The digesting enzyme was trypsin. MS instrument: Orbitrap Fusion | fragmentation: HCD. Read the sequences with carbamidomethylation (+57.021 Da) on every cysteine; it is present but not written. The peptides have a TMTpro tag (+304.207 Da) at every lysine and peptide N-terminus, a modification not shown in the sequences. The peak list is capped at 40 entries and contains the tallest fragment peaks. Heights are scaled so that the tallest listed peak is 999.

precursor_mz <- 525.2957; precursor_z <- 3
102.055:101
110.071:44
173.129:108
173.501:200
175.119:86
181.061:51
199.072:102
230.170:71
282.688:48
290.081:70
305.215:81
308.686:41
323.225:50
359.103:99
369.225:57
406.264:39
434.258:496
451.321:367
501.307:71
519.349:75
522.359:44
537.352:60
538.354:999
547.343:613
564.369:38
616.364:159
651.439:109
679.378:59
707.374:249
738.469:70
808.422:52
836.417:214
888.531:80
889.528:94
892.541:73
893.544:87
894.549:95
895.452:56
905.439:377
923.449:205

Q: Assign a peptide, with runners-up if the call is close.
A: EICESISK - 0.99

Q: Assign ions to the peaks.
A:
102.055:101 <immonium E>
110.071:44 <unknown>
173.129:108 <unknown>
173.501:200 <unknown>
175.119:86 <unknown>
181.061:51 <unknown>
199.072:102 <unknown>
230.170:71 <unknown>
282.688:48 <unknown>
290.081:70 <int(CE)>
305.215:81 <cleaved tag>
308.686:41 <unknown>
323.225:50 <unknown>
359.103:99 <unknown>
369.225:57 <unknown>
406.264:39 <a1>
434.258:496 <b1>
451.321:367 <y1>
501.307:71 <unknown>
519.349:75 <a2>
522.359:44 <unknown>
537.352:60 <unknown>
538.354:999 <y2>
547.343:613 <b2>
564.369:38 <unknown>
616.364:159 <unknown>
651.439:109 <y3>
679.378:59 <a3>
707.374:249 <b3>
738.469:70 <y4>
808.422:52 <a4>
836.417:214 <b4>
888.531:80 <unknown>
889.528:94 <unknown>
892.541:73 <unknown>
893.544:87 <unknown>
894.549:95 <unknown>
895.452:56 <a5>
905.439:377 <b5-H2O>
923.449:205 <b5>